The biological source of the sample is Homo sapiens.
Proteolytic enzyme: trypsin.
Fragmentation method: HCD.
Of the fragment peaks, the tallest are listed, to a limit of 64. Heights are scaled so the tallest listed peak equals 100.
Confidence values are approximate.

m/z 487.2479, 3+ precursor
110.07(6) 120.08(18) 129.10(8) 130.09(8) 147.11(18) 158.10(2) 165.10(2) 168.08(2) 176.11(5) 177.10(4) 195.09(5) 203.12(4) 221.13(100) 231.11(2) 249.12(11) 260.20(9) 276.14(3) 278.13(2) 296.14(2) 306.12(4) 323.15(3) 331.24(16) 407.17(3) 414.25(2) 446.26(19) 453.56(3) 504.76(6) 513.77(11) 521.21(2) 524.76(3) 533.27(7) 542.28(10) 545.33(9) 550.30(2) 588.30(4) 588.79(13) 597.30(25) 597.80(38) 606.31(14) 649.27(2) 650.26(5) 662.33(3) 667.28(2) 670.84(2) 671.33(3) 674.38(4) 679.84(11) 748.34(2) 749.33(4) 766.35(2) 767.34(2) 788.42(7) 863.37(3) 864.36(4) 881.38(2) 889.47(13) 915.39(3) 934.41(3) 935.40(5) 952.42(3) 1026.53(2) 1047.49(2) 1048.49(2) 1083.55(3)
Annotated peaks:
- y1 +K, 147.11
- y2 +I, 260.20
- y3 +A, 331.24
- y4 +N(deam), 446.26
- y5 +V, 545.33
- y6 +E, 674.38
- y7 +N, 788.42
- y8 +T, 889.47
- y9 +H, 1026.53
- y9++, 513.77
- y10 +G, 1083.55
- y10++, 542.28
- y11++ +Q, 606.31
- y12++ +F, 679.84
- y12+++, 453.56
- b2 +TF, 249.12
- b8, 915.39
- y1-H2O, 129.10
- y1-NH3, 130.09
- y9-H2O++, 504.76
- y10-H2O++, 533.27
- y11-H2O++, 597.30
- y11-NH3++, 597.80
- y12-H2O++, 670.84
- y12-NH3++, 671.33
- b2-H2O, 231.11
- a2, 221.13
- internal GH, 195.09
- internal FQ, 276.14
- internal GHT-H2O, 278.13
- internal GHT, 296.14
- internal QGH, 323.15
- immonium H, 110.07
- immonium F, 120.08
Proposed sequence: TFQGHTNEVN(deam)AIK [high]
Chemical formula: C63H98N18O22
Theoretical neutral mass: 1458.7103 Da
Precursor error: +7.9 ppm
Matched intensity: 80%
Bonds covered: 12 of 12